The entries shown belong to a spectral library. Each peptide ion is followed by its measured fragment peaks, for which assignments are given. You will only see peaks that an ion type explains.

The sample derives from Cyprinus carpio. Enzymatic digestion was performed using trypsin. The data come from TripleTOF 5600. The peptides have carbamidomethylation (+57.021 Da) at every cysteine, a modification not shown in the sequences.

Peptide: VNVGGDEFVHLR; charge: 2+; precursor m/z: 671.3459
• (175.1166, 7%) [y1]
• (214.1180, 38%) [b2]
• (425.2566, 9%) [y3]
• (515.2643, 13%) [y9^2+]
• (564.7895, 9%) [y10^2+]
• (621.8062, 7%) [y11^2+]
• (662.8377, 11%) [precursor-17^2+]
• (800.4301, 11%) [y6]
• (972.4901, 28%) [y8]
• (1029.5126, 100%) [y9]
• (1128.5764, 28%) [y10]
Confidence in the match: 0.99

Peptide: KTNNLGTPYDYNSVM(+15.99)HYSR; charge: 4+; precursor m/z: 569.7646
• (136.0767, 25%) [imm(Y)]
• (175.1189, 14%) [y1]
• (233.1288, 44%) [int(PY-28)]
• (251.1022, 31%) [int(YS)]
• (261.1220, 17%) [int(PY)]
• (262.1521, 31%) [y2]
• (278.1148, 10%) [int(YN)]
• (279.0939, 18%) [int(YD)]
• (376.1505, 49%) [int(PYD)]
• (404.7162, 17%) [b8-18^2+]
• (425.2125, 44%) [y3]
• (441.2117, 49%) [b4-17]
• (448.2016, 14%) [y7^2+]
• (458.2340, 38%) [b4]
• (505.2309, 19%) [y8^2+]
• (516.5586, 25%) [y12^3+]
• (539.2124, 18%) [int(PYDY)]
• (543.7618, 10%) [b10-18^2+]
• (554.2913, 22%) [b5-17]
• (554.7626, 14%) [y9-64^2+]
• (562.2709, 100%) [y4]
• (586.7593, 15%) [y9^2+]
• (610.3333, 17%) [b6-18]
• (611.3190, 24%) [b6-17]
• (628.3445, 62%) [b6]
• (645.3107, 99%) [y5-64]
• (693.8076, 22%) [y11-64^2+]
• (709.3061, 68%) [y5]
• (711.3667, 42%) [b7-18]
• (712.3531, 18%) [b7-17]
• (725.8094, 48%) [y11^2+]
• (729.3855, 63%) [b7]
• (740.2856, 15%) [int(PYDYNS)]
• (774.3295, 69%) [y12^2+]
• (808.3732, 24%) [y6]
• (895.4022, 37%) [y7]
• (945.4492, 32%) [y8-64]
• (1009.4594, 39%) [y8]
• (1223.5377, 33%) [y10-64]
• (1287.5405, 68%) [y10]
Confidence in the match: 0.99

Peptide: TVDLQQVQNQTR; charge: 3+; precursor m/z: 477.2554
• (173.1284, 22%) [a2]
• (175.1219, 14%) [y1]
• (183.1169, 8%) [b2-18]
• (201.1248, 27%) [b2]
• (257.1245, 12%) [int(QQ)]
• (259.1419, 10%) [y2-17]
• (276.1680, 12%) [y2]
• (316.1527, 37%) [b3]
• (401.2391, 8%) [a4]
• (404.2336, 12%) [y3]
• (429.2390, 10%) [b4]
• (492.2579, 8%) [y8-18^2+]
• (518.2678, 52%) [y4]
• (557.2981, 14%) [b5]
• (629.3126, 23%) [y5-17]
• (646.3286, 100%) [y5]
• (745.3974, 19%) [y6]
• (856.4236, 19%) [y7-17]
• (873.4601, 27%) [y7]
• (984.4849, 4%) [y8-17]
Confidence in the match: 0.90